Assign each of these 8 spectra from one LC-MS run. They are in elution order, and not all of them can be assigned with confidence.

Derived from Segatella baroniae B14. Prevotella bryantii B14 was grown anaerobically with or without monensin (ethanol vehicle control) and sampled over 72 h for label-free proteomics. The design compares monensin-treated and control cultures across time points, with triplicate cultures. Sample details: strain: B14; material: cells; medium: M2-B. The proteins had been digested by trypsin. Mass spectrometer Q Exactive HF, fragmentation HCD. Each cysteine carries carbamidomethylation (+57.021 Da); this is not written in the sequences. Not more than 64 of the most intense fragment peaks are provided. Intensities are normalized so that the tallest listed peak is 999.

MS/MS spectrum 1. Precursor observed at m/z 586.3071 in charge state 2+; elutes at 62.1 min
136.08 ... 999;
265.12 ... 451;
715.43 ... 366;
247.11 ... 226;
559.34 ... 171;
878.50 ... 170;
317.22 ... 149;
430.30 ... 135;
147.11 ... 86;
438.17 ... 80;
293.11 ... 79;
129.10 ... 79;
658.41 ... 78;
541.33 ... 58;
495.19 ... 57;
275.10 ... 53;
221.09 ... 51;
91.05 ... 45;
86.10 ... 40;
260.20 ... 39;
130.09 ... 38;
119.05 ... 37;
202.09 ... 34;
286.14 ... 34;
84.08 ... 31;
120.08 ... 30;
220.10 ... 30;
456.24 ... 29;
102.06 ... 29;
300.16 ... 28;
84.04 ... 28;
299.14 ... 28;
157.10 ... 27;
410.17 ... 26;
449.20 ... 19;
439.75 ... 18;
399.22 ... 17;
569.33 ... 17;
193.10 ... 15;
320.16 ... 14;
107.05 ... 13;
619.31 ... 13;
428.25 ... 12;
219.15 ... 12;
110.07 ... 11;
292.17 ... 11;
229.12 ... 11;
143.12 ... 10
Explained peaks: y1+ +K = 147.11 | y2+ +L = 260.20 | y3+ +G = 317.22 | y4+ +L = 430.30 | y5+ +E = 559.34 | y6+ +V = 658.41 | y7+ +G = 715.43 | y8+ +Y = 878.50 | y8++ = 439.75 | b2+ +EY = 293.11 | y1-H2O+ = 129.10 | y1-NH3+ = 130.09 | y5-H2O+ = 541.33 | b2-H2O+ = 275.10 | b3-H2O+ = 438.17 | b4-H2O+ = 495.19 | a1+ = 102.06 | a2+ = 265.12 | int. GV = 157.10 | int. YG-CO = 193.10 | int. YG = 221.09 | int. VE = 229.12 | int. GVE = 286.14 | int. ELG = 300.16 | int. YGV = 320.16 | int. GVEL = 399.22 | int. YGVE = 449.20 | imm. E-H2O = 84.04 | imm. K-NH3 = 84.08 | imm. L/I = 86.10 | imm. Y = 136.08
ID: EYYGVELGLK selected as M+1
Confidence: almost certain
Other candidates: none close
Matched intensity: 85% | From protein: Uncharacterized protein (PBR_1849, D8DUU6) | Location: 641-650 | Protein's organism: Segatella baroniae | Residues whose order the peaks leave open: E1-Y2

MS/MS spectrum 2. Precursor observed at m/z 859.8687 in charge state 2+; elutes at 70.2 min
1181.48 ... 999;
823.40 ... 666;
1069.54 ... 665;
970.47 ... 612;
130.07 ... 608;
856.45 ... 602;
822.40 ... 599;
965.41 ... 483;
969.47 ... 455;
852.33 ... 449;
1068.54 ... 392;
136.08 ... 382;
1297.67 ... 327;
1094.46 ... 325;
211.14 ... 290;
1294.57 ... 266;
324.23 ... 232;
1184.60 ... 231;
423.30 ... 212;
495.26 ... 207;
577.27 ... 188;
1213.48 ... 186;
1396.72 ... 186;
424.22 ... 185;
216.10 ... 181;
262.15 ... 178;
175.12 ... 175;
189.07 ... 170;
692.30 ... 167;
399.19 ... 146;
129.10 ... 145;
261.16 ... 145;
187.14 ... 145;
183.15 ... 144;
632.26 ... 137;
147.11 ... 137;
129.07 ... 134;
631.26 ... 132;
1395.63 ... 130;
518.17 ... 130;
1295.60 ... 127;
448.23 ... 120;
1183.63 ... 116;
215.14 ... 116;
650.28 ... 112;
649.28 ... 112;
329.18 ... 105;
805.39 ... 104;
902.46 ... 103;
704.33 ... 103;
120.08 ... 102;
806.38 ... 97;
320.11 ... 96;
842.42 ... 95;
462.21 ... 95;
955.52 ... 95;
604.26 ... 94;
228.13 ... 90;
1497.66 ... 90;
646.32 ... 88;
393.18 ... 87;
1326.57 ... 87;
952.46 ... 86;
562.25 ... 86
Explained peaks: nothing assigned
ID: unidentified

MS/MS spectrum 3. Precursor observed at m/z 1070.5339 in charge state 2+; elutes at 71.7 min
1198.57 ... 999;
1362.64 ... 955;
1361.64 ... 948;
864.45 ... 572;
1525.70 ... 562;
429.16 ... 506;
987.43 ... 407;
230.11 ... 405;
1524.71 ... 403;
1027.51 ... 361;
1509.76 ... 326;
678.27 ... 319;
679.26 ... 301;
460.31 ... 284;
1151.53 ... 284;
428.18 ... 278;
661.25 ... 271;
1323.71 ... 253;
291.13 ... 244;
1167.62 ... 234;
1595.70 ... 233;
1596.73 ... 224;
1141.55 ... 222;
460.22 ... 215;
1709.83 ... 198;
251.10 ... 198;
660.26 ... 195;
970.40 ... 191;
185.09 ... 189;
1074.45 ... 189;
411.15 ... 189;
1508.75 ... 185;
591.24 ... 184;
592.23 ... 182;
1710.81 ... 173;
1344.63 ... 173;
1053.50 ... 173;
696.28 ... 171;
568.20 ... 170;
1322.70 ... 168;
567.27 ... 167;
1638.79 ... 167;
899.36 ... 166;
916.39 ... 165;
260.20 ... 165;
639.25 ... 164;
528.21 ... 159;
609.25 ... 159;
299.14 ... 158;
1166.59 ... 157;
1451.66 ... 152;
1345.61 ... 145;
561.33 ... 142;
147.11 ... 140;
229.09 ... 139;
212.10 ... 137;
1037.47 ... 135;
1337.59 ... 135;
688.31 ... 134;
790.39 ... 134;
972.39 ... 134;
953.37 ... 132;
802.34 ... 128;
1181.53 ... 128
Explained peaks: y5+ = 561.33 | y9+ = 1053.50 | y10+ +I = 1166.59 | y12+ +GV = 1322.70 | y14+ +GE = 1508.75 | b2+ +TQ = 230.11 | b2-H2O+ = 212.10 | b13-H2O+ = 1345.61 | y12+ 13C = 1323.71 | y14+ 13C = 1509.76
ID: TQVTAEGEGVIDYVDATTIR selected as M+2
Confidence: more likely than not
Other candidates: none close

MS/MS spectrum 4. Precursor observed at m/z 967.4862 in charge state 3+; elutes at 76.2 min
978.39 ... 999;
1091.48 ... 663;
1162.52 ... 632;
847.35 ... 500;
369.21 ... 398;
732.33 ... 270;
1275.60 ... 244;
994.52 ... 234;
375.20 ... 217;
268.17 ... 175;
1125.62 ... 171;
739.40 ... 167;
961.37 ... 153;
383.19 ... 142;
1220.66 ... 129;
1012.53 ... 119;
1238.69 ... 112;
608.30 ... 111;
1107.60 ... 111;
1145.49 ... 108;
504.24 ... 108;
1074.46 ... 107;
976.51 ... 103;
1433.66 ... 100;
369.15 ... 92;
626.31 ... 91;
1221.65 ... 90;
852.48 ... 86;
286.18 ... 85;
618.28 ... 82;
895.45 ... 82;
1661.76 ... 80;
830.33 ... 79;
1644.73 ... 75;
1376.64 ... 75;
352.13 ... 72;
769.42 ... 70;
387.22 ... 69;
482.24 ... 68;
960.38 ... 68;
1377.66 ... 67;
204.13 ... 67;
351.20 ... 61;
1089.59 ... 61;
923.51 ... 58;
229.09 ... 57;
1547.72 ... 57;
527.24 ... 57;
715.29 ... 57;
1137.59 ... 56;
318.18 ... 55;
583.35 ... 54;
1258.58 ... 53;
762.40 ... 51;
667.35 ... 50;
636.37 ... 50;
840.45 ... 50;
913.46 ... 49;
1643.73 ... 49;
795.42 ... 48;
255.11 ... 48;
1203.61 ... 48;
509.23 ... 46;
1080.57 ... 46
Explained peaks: y2+ +GK = 204.13 | y3+ +N = 318.18 | y4+ +G = 375.20 | y5+ +E = 504.24 | y7+ +NN = 732.33 | y8+ +D = 847.35 | y9+ +M = 978.39 | y10+ +I = 1091.48 | y11+ +A = 1162.52 | y12+ +L = 1275.60 | y13+ +T = 1376.64 | y14+ +G = 1433.66 | y15+ +N = 1547.72 | y16+ +N = 1661.76 | b3+ +ALT = 286.18 | b4+ +T = 387.22 | b6+ +PV = 583.35 | b8+ +AD = 769.42 | b10+ +GS = 913.46 | b11+ +V = 1012.53 | b12+ +I = 1125.62 | b13+ +I = 1238.69 | y7-NH3+ = 715.29 | y8-NH3+ = 830.33 | y9-H2O+ = 960.38 | y9-NH3+ = 961.37 | y10-NH3+ = 1074.46 | y11-NH3+ = 1145.49 | y12-NH3+ = 1258.58 | y16-H2O+ = 1643.73 | y16-NH3+ = 1644.73 | b3-H2O+ = 268.17 | b4-H2O+ = 369.21 | b7-H2O+ = 636.37 | b10-H2O+ = 895.45 | b11-H2O+ = 994.52 | b12-H2O+ = 1107.60 | int. NN = 229.09 | int. PVAD = 383.19 | int. PVADGS = 527.24
ID: ALTTPVADGSVIINNGTLAIMDNNEGNGK selected as M+1
Confidence: almost certain
Other candidates: none close
Matched intensity: 79% | From protein: Uncharacterized protein (PBR_0402, D8DUC9) | Location: 324-352 | Protein's organism: Segatella baroniae | Residues whose order the peaks leave open: A1-T3, P5-V6, A7-D8, G9-S10, G28-K29

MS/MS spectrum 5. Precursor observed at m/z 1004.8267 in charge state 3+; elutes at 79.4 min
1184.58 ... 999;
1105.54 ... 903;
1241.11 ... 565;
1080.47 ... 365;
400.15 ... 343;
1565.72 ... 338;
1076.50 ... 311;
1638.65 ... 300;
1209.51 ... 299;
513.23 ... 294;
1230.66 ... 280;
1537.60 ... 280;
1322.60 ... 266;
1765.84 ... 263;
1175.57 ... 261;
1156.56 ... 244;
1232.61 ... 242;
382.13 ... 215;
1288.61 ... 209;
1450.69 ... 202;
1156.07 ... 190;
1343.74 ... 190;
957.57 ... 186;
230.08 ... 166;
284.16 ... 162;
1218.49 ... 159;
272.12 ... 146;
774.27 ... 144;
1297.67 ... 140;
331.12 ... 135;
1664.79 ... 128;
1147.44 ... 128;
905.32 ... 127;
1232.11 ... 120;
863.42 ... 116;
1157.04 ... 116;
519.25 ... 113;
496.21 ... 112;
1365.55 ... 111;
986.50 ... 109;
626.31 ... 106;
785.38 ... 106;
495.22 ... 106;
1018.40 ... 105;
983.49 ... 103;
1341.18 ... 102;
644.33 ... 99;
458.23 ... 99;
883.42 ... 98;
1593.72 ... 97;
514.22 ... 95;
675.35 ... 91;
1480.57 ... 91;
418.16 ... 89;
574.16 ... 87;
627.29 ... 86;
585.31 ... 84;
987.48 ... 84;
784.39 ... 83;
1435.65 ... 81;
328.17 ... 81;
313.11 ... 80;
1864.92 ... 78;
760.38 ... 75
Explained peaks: y5+ = 519.25 | y7+ +GV = 675.35 | y9+ +ST = 863.42 | y11+ +GC = 1080.47 | y12+ +E = 1209.51 | y13+ +L = 1322.60 | y14+ +K = 1450.69 | y15+ +D = 1565.72 | y16+ +V = 1664.79 | y17+ +T = 1765.84 | y17++ = 883.42 | y18+ +V = 1864.92 | y19++ +T = 983.49 | y21++ +PF = 1105.54 | y22++ +T = 1156.07 | y23++ +G = 1184.58 | y24++ +L = 1241.11 | y25++ +L = 1297.67 | y26++ +S = 1341.18 | b2+ +DN = 230.08 | b3+ +T = 331.12 | b4+ +S = 418.16 | b6+ +LL = 644.33 | y23-H2O++ = 1175.57 | y24-H2O++ = 1232.11 | y24-NH3++ = 1232.61 | b3-H2O+ = 313.11 | b4-H2O+ = 400.15 | b5-H2O+ = 513.23 | b5-NH3+ = 514.22 | b6-H2O+ = 626.31 | b6-NH3+ = 627.29 | b8-H2O+ = 784.39 | b8-NH3+ = 785.38 | b19-NH3++ = 986.50
ID: DNTSLLGTPFTVTVDKLEGCSTGVSAADR selected as M+1
Confidence: almost certain
Other candidates: none close
Matched intensity: 64% | From protein: 3,4-dihydroxy-2-butanone 4-phosphate synthase (ribB, D8DTT1) | Location: 106-134 | Protein's organism: Segatella baroniae | Residues whose order the peaks leave open: D1-N2, P9-F10, G19-C20, S21-T22, G23-V24, S25-R29

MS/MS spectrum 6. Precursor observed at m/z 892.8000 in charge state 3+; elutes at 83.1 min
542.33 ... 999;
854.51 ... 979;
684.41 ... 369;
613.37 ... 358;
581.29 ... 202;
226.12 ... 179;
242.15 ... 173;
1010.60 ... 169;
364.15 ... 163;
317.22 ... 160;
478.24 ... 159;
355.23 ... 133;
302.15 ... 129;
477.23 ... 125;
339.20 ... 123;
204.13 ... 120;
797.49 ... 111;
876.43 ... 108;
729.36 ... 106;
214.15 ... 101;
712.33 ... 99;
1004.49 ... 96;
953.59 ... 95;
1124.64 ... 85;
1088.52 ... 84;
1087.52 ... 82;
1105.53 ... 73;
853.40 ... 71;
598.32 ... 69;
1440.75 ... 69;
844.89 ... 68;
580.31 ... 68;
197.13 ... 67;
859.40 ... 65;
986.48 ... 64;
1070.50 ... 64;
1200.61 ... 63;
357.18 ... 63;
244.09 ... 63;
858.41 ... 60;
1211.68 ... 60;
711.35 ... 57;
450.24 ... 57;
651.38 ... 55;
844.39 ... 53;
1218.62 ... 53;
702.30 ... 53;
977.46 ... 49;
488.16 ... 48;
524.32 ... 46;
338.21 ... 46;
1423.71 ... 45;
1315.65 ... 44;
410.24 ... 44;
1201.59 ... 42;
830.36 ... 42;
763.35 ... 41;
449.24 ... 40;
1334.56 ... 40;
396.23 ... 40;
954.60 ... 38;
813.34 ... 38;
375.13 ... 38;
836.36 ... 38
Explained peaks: y2+ +GK = 204.13 | y3+ +I = 317.22 | y5+ +PQ = 542.33 | y6+ +A = 613.37 | y7+ +A = 684.41 | y8+ +L = 797.49 | y9+ +G = 854.51 | y10+ +V = 953.59 | y11+ +G = 1010.60 | y12+ +N = 1124.64 | y13+ +S = 1211.68 | y15+ +DN = 1440.75 | b2+ +QL = 242.15 | b3+ +I = 355.23 | b5+ +QD = 598.32 | y15-NH3+ = 1423.71 | b3-NH3+ = 338.21 | b5-H2O+ = 580.31 | b5-NH3+ = 581.29 | a2+ = 214.15 | int. PQ = 226.12 | int. QD = 244.09 | int. PQI = 339.20 | int. IQD = 357.18 | int. PQIG = 396.23 | int. APQI = 410.24
ID: QLIQDM(+15.99)FQTLDNSNGVGLAAPQIGK selected as M+2
Confidence: highly likely
Other candidates: none close
Matched intensity: 65% | From protein: Peptide deformylase (def, D8DUP0) | Location: 29-53 | Protein's organism: Segatella baroniae | Residues whose order the peaks leave open: Q1-L2, Q4-D5, M6-L10, D11-N12, P21-Q22, G24-K25

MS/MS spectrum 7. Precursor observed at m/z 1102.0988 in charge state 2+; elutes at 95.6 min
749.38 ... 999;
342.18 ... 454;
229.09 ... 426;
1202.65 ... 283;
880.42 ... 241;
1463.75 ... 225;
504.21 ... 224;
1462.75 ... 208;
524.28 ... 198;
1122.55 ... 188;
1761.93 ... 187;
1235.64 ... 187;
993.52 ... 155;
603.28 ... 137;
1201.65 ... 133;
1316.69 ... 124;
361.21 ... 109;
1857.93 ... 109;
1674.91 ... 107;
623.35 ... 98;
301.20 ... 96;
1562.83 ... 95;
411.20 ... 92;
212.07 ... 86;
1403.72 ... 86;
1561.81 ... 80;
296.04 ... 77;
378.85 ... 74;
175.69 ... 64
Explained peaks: y3+ +DVK = 361.21 | y4+ +Y = 524.28 | y6+ +PQ = 749.38 | y7+ +M = 880.42 | y8+ +L = 993.52 | y9+ +E = 1122.55 | y10+ +L = 1235.64 | y12+ +NL = 1462.75 | y13+ +V = 1561.81 | y14+ +L = 1674.91 | y15+ +S = 1761.93 | b2+ +NN = 229.09 | b3+ +I = 342.18 | b2-NH3+ = 212.07 | b6-H2O+ = 623.35 | int. PQYD = 504.21 | int. PQYDV = 603.28 | y12+ 13C = 1463.75 | y13+ 13C = 1562.83
ID: NNIVSLVNLLELMPQYDVK selected as M+1
Confidence: almost certain
Other candidates: none close
Matched intensity: 79% | From protein: UDP-glucose 4-epimerase (galE, D8DXV1) | Location: 102-120 | Protein's organism: Segatella baroniae | Residues whose order the peaks leave open: N8-L9, P14-Q15, D17-K19

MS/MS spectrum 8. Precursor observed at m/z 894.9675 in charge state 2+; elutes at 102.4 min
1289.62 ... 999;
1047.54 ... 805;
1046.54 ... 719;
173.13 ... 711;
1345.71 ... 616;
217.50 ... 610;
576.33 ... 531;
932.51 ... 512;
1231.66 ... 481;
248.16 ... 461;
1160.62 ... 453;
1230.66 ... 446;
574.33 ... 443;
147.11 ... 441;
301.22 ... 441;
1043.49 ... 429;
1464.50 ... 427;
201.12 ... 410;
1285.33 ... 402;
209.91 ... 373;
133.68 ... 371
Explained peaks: y1+ +K = 147.11 | y2+ +T = 248.16 | y5+ +SQI = 576.33 | y8+ +ENL = 932.51 | y9+ +N(+0.98) = 1047.54 | y10+ +L = 1160.62 | y11+ +A = 1231.66 | y12+ +N = 1345.71 | b2+ +LS = 201.12 | a2+ = 173.13
ID: LSATANALN(+0.98)ENLSQITK
Confidence: highly likely
Other candidates: none close
Matched intensity: 49% | From protein: Putative lipoprotein (PBR_1964, D8DWD4) | Location: 465-481 | Protein's organism: Segatella baroniae | Residues whose order the peaks leave open: L1-S2, A3-A5, E10-L12, S13-I15